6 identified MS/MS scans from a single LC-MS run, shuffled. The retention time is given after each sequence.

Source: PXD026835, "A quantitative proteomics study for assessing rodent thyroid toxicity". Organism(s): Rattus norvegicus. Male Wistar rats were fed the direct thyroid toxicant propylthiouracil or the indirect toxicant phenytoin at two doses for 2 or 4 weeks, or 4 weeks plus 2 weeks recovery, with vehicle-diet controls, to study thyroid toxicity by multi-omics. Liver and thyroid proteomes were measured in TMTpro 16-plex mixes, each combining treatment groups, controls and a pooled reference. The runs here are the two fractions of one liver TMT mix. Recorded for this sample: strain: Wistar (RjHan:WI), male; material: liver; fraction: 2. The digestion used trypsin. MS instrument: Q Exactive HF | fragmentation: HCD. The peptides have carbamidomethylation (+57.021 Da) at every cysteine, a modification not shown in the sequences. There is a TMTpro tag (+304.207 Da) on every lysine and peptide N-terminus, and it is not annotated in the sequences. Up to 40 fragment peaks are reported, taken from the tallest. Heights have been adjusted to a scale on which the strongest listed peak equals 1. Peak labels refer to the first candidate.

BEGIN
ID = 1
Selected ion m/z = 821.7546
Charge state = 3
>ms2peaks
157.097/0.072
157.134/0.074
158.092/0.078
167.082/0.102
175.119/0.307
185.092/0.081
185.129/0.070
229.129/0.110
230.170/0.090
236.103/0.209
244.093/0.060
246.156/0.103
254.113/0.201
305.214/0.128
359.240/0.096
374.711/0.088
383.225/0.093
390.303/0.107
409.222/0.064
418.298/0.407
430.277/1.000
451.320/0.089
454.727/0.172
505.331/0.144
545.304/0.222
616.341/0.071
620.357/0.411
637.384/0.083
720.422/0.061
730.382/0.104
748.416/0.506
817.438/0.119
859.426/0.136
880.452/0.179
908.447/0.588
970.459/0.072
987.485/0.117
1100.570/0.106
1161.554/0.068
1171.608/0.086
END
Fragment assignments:
* 157.10 = int. PS-CO
* 157.13 = int. LA-CO
* 158.09 = y1-NH3+
* 167.08 = int. PS-H2O
* 175.12 = y1+
* 185.09 = int. PS
* 185.13 = int. LA
* 229.13 = y2-NH3+
* 244.09 = int. DQ
* 246.16 = y2+
* 305.21 = whole tag
* 359.24 = y3+
* 390.30 = a1+
* 418.30 = b1+
* 430.28 = y4+
* 505.33 = b2+
* 545.30 = y5+
* 616.34 = y6+
* 620.36 = b3+
* 720.42 = a4+
* 730.38 = y7+
* 748.42 = b4+
* 859.43 = y8+
* 880.45 = a5+
* 908.45 = b5+
* 970.46 = y9-NH3+
* 987.49 = y9+
* 1100.57 = y10+
* 1161.55 = b8-H2O+
* 1171.61 = y11+
Candidates, best first:
#1 ISDQCPSSLAIQENAN[+0.9840]ALAR: high
tR = 75.0 min

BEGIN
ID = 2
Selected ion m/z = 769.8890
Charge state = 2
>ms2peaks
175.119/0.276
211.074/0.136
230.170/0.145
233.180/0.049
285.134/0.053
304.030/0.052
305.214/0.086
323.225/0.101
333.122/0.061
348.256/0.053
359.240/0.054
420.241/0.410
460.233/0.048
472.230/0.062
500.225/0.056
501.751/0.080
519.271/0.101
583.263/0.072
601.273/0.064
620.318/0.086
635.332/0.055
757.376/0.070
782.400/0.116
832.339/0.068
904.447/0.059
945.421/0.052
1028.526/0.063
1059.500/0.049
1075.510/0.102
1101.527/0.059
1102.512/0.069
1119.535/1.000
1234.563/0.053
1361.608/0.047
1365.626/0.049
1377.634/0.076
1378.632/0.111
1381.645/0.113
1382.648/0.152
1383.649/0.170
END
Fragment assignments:
* 175.12 = y1+
* 285.13 = int. FH
* 305.21 = whole tag
* 333.12 = int. TCA
* 359.24 = y3+
* 420.24 = b1+
* 460.23 = b6++
* 501.75 = b7-H2O++
* 519.27 = y4+
* 620.32 = y5+
* 635.33 = b4+
* 757.38 = y6+
* 782.40 = b5+
* 904.45 = y7+
* 1101.53 = y10-H2O+
* 1102.51 = y10-NH3+
* 1119.54 = y10+
Candidates, best first:
#1 N[+0.9840]GGTFHTCALR: high
tR = 43.3 min

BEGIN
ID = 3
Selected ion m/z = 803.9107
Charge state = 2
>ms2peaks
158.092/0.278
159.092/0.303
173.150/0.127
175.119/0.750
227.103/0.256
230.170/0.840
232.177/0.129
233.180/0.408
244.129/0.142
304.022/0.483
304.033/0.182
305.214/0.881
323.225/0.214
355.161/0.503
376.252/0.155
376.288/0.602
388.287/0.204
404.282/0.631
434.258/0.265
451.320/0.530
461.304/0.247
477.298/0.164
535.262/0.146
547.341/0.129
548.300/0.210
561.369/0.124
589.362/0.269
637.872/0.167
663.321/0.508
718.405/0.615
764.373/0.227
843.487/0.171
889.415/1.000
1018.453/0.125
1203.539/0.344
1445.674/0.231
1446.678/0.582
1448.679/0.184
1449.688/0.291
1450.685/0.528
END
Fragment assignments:
* 158.09 = y1-NH3+
* 159.09 = immonium W
* 175.12 = y1+
* 227.10 = int. EP
* 305.21 = whole tag
* 355.16 = int. QEP
* 376.29 = a1+
* 404.28 = b1+
* 461.30 = b2+
* 535.26 = y4+
* 561.37 = a3+
* 589.36 = b3+
* 663.32 = y5+
* 718.41 = b4+
* 889.42 = y7+
* 1018.45 = y8+
* 1203.54 = y10+
Candidates, best first:
#1 VGQEPEQWSSR: high
tR = 51.2 min

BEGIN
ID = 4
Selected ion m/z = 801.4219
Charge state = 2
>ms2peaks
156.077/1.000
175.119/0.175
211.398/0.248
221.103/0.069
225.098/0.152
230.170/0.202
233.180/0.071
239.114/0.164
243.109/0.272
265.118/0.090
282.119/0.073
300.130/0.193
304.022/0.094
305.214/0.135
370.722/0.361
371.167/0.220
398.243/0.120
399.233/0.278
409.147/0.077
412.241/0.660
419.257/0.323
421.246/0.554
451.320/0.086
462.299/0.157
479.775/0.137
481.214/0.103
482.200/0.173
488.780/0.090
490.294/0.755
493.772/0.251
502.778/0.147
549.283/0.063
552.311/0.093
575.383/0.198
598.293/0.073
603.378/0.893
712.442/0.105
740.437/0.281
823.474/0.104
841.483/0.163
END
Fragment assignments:
* 156.08 = y1+
* 221.10 = int. HT-H2O
* 225.10 = y2-H2O+
* 239.11 = int. HT
* 243.11 = y2+
* 265.12 = int. TY
* 282.12 = y3-H2O+
* 300.13 = y3+
* 305.21 = whole tag
* 371.17 = y4+
* 419.26 = b1+
* 462.30 = a2+
* 481.21 = y5-H2O+
* 482.20 = y5-NH3+
* 490.29 = b2+
* 493.77 = b6-H2O++
* 502.78 = b6++
* 552.31 = b7++
* 575.38 = a3+
* 598.29 = y6+
* 603.38 = b3+
* 712.44 = a4+
* 740.44 = b4+
* 823.47 = b5-H2O+
* 841.48 = b5+
Candidates, best first:
#1 NAIHTYVQAGSH: high
tR = 39.4 min

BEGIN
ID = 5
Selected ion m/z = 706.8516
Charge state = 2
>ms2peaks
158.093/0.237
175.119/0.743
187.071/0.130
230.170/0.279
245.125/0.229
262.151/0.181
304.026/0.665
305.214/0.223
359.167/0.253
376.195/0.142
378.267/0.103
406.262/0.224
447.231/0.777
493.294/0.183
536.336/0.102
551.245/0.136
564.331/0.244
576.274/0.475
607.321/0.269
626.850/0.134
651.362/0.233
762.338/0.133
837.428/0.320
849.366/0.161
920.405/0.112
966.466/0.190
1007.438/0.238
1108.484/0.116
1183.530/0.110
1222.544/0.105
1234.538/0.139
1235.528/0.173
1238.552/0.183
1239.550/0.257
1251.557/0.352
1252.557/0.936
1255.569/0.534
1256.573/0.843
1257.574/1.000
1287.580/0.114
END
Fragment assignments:
* 158.09 = y1-NH3+
* 175.12 = y1+
* 187.07 = int. GE
* 245.13 = y2-NH3+
* 262.15 = y2+
* 305.21 = whole tag
* 359.17 = y3-NH3+
* 376.20 = y3+
* 378.27 = a1+
* 406.26 = b1+
* 447.23 = y4+
* 493.29 = b2+
* 536.34 = a3+
* 564.33 = b3+
* 576.27 = y5+
* 651.36 = b4+
* 762.34 = y7+
* 837.43 = b6+
* 849.37 = y8+
* 920.41 = y9+
* 966.47 = b7+
* 1007.44 = y10+
Candidates, best first:
#1 TSASGEEANSR: high
tR = 18.4 min

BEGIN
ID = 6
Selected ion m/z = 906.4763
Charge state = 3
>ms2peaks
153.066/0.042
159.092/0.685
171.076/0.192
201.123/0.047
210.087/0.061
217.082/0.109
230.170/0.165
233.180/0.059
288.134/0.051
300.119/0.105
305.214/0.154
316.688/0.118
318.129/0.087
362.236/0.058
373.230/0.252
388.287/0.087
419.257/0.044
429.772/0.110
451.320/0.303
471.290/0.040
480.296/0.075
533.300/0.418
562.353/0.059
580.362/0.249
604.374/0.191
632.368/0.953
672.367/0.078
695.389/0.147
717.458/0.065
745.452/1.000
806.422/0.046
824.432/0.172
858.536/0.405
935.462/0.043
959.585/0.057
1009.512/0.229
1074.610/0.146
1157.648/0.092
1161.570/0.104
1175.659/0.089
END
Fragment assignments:
* 159.09 = immonium W
* 201.12 = int. IS
* 217.08 = int. TD
* 288.13 = int. TW
* 300.12 = int. TDT-H2O
* 305.21 = whole tag
* 318.13 = int. TDT
* 362.24 = b1+
* 419.26 = b2+
* 451.32 = y1+
* 533.30 = b3+
* 562.35 = y2-H2O+
* 580.36 = y2+
* 604.37 = a4+
* 632.37 = b4+
* 695.39 = y3+
* 717.46 = a5+
* 745.45 = b5+
* 806.42 = y4-H2O+
* 824.43 = y4+
* 858.54 = b6+
* 935.46 = y5-NH3+
* 959.59 = b7+
* 1009.51 = y6+
* 1074.61 = b8+
* 1157.65 = b9-H2O+
* 1175.66 = b9+
Candidates, best first:
#1 GGNVLITDTWISM[+15.9949]GQEDEK: fairly high
tR = 78.7 min